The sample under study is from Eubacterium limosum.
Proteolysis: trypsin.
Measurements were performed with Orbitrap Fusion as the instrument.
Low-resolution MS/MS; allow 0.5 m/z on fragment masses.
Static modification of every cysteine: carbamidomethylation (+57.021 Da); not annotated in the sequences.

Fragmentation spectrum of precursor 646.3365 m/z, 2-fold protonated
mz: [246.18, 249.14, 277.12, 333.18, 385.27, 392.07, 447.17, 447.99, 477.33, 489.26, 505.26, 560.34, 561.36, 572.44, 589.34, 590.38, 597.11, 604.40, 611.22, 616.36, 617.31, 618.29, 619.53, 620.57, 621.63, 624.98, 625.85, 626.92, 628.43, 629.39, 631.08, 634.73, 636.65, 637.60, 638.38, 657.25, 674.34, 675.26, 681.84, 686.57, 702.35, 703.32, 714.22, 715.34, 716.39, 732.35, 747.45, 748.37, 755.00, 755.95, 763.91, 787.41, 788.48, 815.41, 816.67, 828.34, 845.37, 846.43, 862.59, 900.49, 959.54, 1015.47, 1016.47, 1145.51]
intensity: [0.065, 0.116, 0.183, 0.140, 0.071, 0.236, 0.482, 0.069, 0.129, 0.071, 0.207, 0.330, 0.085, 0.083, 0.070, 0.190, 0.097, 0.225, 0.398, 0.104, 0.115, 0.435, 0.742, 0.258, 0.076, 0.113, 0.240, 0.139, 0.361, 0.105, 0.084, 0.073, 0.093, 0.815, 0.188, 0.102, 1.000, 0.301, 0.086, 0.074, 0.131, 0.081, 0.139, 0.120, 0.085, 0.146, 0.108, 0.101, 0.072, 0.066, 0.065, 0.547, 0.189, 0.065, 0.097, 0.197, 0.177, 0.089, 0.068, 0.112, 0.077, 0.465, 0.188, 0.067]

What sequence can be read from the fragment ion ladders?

The precursor's neutral mass is 1290.658 Da, given m/z 646.3365 and charge 2+.

We read the y series from the C-terminus, starting from water plus a proton (19.018):
y2 246.18: +227.16 = perhaps A + R, or K/Q + V, or L/I + N (order unknown)
y3 333.18: +87.00 = S
y4 447.17: +113.99 = N
y5 560.34: +113.17 = L/I
y6 674.34: +114.00 = N
y7 787.41: +113.07 = L/I
y8 900.49: +113.08 = L/I
y9 1015.47: +114.98 = D
The last y ion falls 276.20 short of MH+, which corresponds to perhaps E + F, or E + M(+15.99), or L/I + Y (order unknown)

With a proton (1.007) as the starting point, the b ladder from the N-terminus reads:
b2 277.12: +276.11 = perhaps E + F, or E + M(+15.99), or L/I + Y (order unknown)
b3 392.07: +114.95 = D
b4 505.26: +113.19 = L/I
b5 618.29: +113.03 = L/I
b6 732.35: +114.06 = N
b7 845.37: +113.02 = L/I
b8 959.54: +114.17 = N
The last b ion falls 314.12 short of MH+ minus water, which corresponds to perhaps K/Q + W (order unknown)

Sequence with mass gaps: [gap 276.11]DLLNLNS[gap 227.16]. L stands for leucine or isoleucine, which have the same mass.

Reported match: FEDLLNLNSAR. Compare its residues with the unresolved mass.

- FE: calculated 276.111, observed 276.11
- AR: calculated 227.138, observed 227.16
Its calculated mass is 1290.657 Da, and the precursor gives 1290.658.

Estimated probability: 0.99
Matched peaks:
ion	m/z
y2	246.18
a2	249.14
b2	277.12
y3	333.18
y7-18(2+)	385.27
b3	392.07
y4	447.17
y4 M+1	447.99
b4	505.26
y5	560.34
y5 M+1	561.36
b5	618.29
prec-18(2+)	637.60
y6	674.34
y6 M+1	675.26
b6	732.35
y7	787.41
y7 M+1	788.48
b7-17	828.34
b7	845.37
b7 M+1	846.43
y8	900.49
b8	959.54
y9	1015.47
y9 M+1	1016.47